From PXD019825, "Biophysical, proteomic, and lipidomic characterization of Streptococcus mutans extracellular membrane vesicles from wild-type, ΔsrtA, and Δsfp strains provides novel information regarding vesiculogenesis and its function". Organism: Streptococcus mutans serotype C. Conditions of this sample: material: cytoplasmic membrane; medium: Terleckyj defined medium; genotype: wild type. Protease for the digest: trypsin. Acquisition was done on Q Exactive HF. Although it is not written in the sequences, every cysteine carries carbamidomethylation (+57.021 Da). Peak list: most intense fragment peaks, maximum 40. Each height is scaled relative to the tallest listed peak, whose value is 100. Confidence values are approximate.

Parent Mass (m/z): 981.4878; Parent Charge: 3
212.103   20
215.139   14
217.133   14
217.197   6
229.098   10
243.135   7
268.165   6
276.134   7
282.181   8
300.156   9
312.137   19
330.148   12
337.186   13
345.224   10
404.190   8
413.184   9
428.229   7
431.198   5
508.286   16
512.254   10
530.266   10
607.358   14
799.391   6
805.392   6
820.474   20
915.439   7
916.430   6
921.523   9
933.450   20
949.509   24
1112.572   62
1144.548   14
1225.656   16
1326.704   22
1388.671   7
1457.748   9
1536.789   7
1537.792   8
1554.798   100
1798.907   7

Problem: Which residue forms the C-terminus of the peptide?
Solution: Arginine, written R.

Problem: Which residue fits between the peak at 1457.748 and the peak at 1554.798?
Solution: Gap of 97.050 observed, consistent with residue mass 97.053 for proline (P).

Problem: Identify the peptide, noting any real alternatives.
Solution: EIGMVFQQPNPFPMTIYENVVYGLR
ID confidence: near certain

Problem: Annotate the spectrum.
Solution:
* 212.10 = int(PN)
* 215.14 = a(2)
* 243.14 = b(2)
* 276.13 = int(FQ)
* 300.16 = b(3)
* 312.14 = int(PMT-H2O)
* 330.15 = int(PMT)
* 345.22 = y(3)
* 404.19 = int(FQQ)
* 413.18 = b(4)-H2O
* 431.20 = b(4)
* 508.29 = y(4)
* 512.25 = b(5)-H2O
* 530.27 = b(5)
* 607.36 = y(5)
* 805.39 = b(7)
* 820.47 = y(7)
* 915.44 = b(8)-H2O
* 916.43 = b(8)-NH3
* 933.45 = b(8)
* 949.51 = y(8)
* 1112.57 = y(9)
* 1144.55 = b(10)
* 1225.66 = y(10)
* 1326.70 = y(11)
* 1388.67 = b(12)
* 1457.75 = y(12)
* 1536.79 = y(13)-H2O
* 1537.79 = y(13)-H2O iso1
* 1554.80 = y(13)
* 1798.91 = y(15)

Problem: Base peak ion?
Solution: Ion y(13) is the peak at m/z 1554.798: the last 13 residues (PMTIYENVVYGLR), charge 1+.

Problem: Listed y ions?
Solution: y3, y4, y5, y7, y8, y9, y10, y11, y12, y13 and y15.